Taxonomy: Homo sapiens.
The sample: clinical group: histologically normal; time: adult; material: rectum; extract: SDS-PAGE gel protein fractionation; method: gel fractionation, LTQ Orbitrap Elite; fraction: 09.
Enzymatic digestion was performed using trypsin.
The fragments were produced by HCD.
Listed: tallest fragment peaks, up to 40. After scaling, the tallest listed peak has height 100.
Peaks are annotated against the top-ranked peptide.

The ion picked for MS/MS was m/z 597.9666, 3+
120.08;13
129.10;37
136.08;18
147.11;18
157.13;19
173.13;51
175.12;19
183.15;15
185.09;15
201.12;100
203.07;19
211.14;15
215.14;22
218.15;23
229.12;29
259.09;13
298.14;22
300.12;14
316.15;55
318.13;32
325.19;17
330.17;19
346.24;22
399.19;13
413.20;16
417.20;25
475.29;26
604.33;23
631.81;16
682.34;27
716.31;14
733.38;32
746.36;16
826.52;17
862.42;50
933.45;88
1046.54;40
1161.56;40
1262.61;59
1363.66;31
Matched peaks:
* 147.11 = y1 +K
* 218.15 = y2 +A
* 346.24 = y3 +K
* 475.29 = y4 +E
* 604.33 = y5 +E
* 733.38 = y6 +E
* 862.42 = y7 +E
* 933.45 = y8 +A
* 1046.54 = y9 +L
* 1161.56 = y10 +N[+0.9840]
* 1262.61 = y11 +T
* 631.81 = y11 2+
* 1363.66 = y12 +T
* 682.34 = y12 2+
* 201.12 = b2 +IS
* 316.15 = b3 +D
* 746.36 = b7
* 129.10 = y1-H2O
* 298.14 = b3-H2O
* 173.13 = a2
* 203.07 = int. SD
* 215.14 = int. LT
* 229.12 = int. DL
* 259.09 = int. EE
* 300.12 = int. TTN[+0.9840]-H2O
* 318.13 = int. TTN[+0.9840]
* 330.17 = int. DLT
* 417.20 = int. SDLT
Peptide call: ISDLTTN[+0.9840]LAEEEEKAK
Estimated confidence: 0.99
Other possibilities: -
Modified residues: deamidation on N7; Elemental formula: C75H126N18O32; Share of listed intensity explained: 83%; Bond coverage: 14 of 15; Measured neutral mass: 1790.878 Da; Residues whose order the peaks leave open: I1-S2